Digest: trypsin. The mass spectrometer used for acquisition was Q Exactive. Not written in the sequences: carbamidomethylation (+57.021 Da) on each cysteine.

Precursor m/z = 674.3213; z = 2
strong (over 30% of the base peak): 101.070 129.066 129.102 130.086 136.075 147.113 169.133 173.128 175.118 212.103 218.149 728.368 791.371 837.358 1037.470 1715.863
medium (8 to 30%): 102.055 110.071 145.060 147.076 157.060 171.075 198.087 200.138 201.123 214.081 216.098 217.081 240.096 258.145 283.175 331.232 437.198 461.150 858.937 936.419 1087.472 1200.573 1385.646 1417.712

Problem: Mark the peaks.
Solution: 175.118 y1, 437.198 y3, 837.358 y7, 936.419 y8, 1037.470 y9, 212.103 b3

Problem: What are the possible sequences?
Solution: GGPVTVTSPDMMR 0.99
Probable co-eluting peptide: AGSSGQLLREEVSEEDIAK (3+), giving 129.066 b2, 147.113 y1, 216.098 b3, 218.149 y2, 331.232 y3, 791.371 y7, 1417.712 y12, 1715.863 y15